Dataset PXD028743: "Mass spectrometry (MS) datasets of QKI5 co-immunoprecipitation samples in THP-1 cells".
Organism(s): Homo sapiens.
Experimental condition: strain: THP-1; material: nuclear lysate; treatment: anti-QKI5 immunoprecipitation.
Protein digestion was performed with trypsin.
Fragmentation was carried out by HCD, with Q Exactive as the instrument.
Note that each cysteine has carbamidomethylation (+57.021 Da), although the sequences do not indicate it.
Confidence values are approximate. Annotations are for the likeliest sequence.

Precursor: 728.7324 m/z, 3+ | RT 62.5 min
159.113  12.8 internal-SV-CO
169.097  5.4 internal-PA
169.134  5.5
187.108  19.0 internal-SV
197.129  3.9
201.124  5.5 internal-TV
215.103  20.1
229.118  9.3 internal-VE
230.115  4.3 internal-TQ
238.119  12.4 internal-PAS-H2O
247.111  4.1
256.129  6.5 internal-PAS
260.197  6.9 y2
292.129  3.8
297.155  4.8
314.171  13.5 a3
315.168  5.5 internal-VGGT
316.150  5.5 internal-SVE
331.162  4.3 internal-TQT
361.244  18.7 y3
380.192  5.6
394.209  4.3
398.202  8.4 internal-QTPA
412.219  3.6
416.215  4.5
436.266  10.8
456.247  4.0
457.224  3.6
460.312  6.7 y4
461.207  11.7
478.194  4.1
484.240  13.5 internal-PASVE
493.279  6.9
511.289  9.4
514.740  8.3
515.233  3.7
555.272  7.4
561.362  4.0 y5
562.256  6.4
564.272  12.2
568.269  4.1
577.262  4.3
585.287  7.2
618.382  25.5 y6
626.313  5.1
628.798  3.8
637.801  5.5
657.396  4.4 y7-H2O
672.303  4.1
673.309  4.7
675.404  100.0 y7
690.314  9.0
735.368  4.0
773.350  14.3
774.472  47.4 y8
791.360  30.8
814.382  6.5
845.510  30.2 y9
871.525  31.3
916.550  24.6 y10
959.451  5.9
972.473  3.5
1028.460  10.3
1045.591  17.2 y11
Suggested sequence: [Acetyl]-AVELTQTPASVEAAVGGTVTIK
Probability correct: 0.90
Modified residues: acetylation on the N-terminus | Molecular formula: C95H162N24O34 | Calculated mass: 2183.1685 Da | Observed mass: 2183.175 Da | Stretches of unproven order: A1-V11, I21-K22